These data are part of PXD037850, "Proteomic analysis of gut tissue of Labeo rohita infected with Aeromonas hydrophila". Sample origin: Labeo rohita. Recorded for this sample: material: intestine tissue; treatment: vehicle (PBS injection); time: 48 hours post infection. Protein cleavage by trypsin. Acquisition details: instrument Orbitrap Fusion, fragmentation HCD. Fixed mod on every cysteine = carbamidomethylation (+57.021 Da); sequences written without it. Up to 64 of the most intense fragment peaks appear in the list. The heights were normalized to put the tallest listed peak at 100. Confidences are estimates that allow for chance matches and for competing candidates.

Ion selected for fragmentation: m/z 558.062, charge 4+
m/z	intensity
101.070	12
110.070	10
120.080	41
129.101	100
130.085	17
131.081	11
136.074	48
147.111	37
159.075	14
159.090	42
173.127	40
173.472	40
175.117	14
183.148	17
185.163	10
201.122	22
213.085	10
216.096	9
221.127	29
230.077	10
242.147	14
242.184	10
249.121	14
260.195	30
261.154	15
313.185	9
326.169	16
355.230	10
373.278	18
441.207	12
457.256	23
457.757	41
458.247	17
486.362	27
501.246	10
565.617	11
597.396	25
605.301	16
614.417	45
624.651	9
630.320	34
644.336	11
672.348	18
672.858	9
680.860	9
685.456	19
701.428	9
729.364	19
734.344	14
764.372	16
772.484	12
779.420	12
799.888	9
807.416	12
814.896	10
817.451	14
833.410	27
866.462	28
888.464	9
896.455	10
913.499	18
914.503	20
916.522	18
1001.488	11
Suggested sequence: KSQNFEVKPLN(+0.98)GNSAQLILK
Assignment confidence: highly likely, 90%
Modifications: deamidation on N11
Calculated monoisotopic mass: 2228.2165 Da
Cleavages seen: 11 of 19
Measured neutral mass: 2228.219 Da
Order not fixed by the main ion series: K1-F5, K8-G12
Fragment ions: 101.070 = immonium Q, 120.080 = immonium F, 129.101 = y1-H2O, 130.085 = y1-NH3, 147.111 = y1, 242.184 = y2-H2O, 260.195 = y2, 313.185 = AQL internal, 326.169 = PLN(+0.98) internal, 355.230 = QLI internal, 373.278 = y3, 441.207 = b4-NH3, 486.362 = y4, 597.396 = y5-NH3, 605.301 = b5, 614.417 = y5, 672.348 = b12^2, 685.456 = y6, 729.364 = b13^2, 734.344 = b6, 764.372 = b14-NH3^2, 772.484 = y7, 799.888 = b15-NH3^2, 833.410 = b7